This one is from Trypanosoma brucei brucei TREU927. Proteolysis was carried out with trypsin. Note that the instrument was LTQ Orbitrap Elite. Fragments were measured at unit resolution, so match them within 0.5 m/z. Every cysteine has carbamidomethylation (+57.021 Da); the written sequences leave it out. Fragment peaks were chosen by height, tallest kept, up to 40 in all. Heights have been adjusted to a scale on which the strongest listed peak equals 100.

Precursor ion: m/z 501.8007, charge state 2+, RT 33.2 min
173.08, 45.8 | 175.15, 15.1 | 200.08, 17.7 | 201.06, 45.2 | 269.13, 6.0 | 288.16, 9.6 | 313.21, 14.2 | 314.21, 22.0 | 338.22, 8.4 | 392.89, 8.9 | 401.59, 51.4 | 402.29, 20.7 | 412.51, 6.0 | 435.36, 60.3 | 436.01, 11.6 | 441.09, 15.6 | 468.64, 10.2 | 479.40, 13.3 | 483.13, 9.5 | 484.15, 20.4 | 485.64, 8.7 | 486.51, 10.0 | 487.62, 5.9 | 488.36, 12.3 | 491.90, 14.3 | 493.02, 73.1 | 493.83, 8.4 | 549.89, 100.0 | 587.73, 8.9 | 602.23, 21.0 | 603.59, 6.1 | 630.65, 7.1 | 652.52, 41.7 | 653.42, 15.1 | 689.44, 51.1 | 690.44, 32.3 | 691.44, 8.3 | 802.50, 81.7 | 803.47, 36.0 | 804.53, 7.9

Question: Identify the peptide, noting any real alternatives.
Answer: SLLSNSIIR (high, 99%)

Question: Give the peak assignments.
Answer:
175.15: y1
288.16: y2
488.36: y4
689.44: y6
802.50: y7
201.06: b2
314.21: b3
173.08: a2
602.23: b6 or y5
493.02: precursor-H2O²⁺
803.47: y7+i

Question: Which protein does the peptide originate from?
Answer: Uncharacterized protein (Tb11.18.0009, Q386U1), residues 322 to 330.

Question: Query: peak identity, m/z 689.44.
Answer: m/z 689.44 is identified as y6, representing the last 6 residues (SNSIIR), charge 1+.

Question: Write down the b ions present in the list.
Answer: b2 and b3.

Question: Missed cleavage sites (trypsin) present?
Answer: Zero.